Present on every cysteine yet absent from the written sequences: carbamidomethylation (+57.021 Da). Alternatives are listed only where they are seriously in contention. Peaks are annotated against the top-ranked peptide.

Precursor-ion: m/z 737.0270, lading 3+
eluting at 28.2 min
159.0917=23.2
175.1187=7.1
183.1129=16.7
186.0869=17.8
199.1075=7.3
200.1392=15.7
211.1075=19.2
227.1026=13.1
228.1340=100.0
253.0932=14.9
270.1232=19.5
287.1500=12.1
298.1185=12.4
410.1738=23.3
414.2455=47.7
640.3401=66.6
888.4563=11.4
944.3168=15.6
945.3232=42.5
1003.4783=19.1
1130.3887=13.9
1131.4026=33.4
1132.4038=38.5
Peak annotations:
- y6, 640.3401
- y4, 414.2455
- imm. W, 159.0917
- y9, 1003.4783
- b2-NH3, 298.1185
- a2, 287.1500
- y8, 888.4563
- y1, 175.1187
Possible sequences:
* QWGQLLDHDLDFTPEPAAR: 90%
Modifications: none | Chemical formula: C99H145N27O31 | Mass error: -0.4 ppm | Share of listed intensity explained: 34% | Backbone bonds with an ion: 5 of 18 | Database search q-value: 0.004 | Species: Homo sapiens | Measured neutral mass: 2208.059 Da | Cleavage: one end was not made by the enzyme | Stretches of unproven order: Q1-L10, F12-T13, P14-E15, P16-A18

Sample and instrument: This one is from Homo sapiens. The sample: material: neutrophil extracellular trap proteins (nuclease-released); treatment: A23187 (calcium ionophore); dose: 3.8 µM; time: 4 h stimulation; medium: RPMI 1640 with 2% human AB serum. The digest was prepared with trypsin. MS used: Q Exactive.